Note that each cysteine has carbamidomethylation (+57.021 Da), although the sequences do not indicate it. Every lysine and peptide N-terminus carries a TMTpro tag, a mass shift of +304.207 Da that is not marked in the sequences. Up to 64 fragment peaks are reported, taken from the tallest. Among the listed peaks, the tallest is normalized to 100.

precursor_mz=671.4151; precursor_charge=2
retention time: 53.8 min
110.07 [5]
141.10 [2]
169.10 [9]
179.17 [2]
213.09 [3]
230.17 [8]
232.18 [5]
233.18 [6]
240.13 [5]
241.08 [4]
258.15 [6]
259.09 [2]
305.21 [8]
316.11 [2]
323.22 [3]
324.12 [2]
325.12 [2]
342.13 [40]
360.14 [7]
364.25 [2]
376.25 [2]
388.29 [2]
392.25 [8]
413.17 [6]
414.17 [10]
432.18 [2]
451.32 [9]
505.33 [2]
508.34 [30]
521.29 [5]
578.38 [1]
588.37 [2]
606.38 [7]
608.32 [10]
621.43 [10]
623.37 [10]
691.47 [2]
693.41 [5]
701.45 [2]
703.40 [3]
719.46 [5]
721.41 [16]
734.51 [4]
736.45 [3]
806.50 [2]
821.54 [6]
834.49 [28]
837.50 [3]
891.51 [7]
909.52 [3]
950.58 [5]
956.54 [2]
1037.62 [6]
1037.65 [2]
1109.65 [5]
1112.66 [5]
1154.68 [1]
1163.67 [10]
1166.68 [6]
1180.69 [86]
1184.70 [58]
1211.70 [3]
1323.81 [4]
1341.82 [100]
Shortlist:
1. SESLLGK, probability 0.99
Mods: only the fixed ones | Chemical formula: C47[13C]14H106N10[15N]4O18 | Theoretical neutral mass: 1340.8161 Da | Mass error: -0.3 ppm | Intensity explained: 42% | Bonds covered: 6 of 6 | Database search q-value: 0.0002 | Protein match: Reticulon-3 (Rtn3, Q6RJR6) | Location: 561-567 | Species: Rattus norvegicus | Precursor neutral mass: 1340.816 Da | Stretches of unproven order: none
Peaks accounted for: 305.21 tag ion, 364.25 a1, 392.25 b1, 451.32 y1, 508.34 y2, 521.29 b2, 608.32 b3, 621.43 y3, 693.41 a4, 703.40 b4-H2O, 721.41 b4, 734.51 y4, 806.50 a5, 821.54 y5, 834.49 b5, 891.51 b6, 950.58 y6, 1341.82 precursor

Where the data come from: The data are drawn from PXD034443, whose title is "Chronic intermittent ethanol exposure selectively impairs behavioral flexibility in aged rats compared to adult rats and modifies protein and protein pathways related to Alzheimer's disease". Derived from Rattus norvegicus. Sample conditions: material: hippocampus; time: aged (70 weeks old at start); tmt mix: ethanol gavage and water gavage rats; fraction: 7. Enzyme used for proteolysis: trypsin. Instrument of acquisition: Q Exactive HF.